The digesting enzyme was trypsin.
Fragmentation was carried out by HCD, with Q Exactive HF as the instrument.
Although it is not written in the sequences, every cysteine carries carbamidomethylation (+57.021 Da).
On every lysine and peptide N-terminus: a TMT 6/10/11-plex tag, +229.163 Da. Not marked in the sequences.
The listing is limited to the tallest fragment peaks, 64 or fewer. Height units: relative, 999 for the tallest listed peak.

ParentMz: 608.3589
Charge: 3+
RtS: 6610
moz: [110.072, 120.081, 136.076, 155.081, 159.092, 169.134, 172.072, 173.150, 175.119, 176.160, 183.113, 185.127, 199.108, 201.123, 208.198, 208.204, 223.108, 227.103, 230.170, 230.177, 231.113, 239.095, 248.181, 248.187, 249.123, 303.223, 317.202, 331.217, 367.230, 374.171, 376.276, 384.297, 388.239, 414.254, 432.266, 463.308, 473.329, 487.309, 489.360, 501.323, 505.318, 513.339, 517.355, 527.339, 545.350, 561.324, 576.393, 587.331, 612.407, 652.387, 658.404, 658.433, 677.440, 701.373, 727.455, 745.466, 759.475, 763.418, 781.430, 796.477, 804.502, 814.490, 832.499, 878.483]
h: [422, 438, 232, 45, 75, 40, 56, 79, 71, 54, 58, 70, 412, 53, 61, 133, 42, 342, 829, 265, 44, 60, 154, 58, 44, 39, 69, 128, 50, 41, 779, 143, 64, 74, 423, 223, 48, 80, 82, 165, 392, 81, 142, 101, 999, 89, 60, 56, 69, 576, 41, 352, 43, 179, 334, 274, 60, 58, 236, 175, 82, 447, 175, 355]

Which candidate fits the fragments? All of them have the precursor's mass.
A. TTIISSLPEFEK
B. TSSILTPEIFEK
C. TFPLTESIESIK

A, that is, TTIISSLPEFEK. b and y ions matched: 11 for A, 5 for B and 4 for C.

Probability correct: 99%
Identified fragments: imm. F = 120.081 | int(IS-H2O) = 183.113 | int(PE-CO) = 199.108 | int(IS) = 201.123 | int(PE) = 227.103 | intact tag = 230.170 | a1 = 303.223 | b1 = 331.217 | int(PEF) = 374.171 | y1 = 376.276 | b2-H2O = 414.254 | b2 = 432.266 | y2-H2O = 487.309 | y2 = 505.318 | a3 = 517.355 | b3-H2O = 527.339 | b3 = 545.350 | y3 = 652.387 | b4 = 658.433 | b5-H2O = 727.455 | b5 = 745.466 | y4-H2O = 763.418 | y4 = 781.430 | a6 = 804.502 | b6-H2O = 814.490 | b6 = 832.499 | y5 = 878.483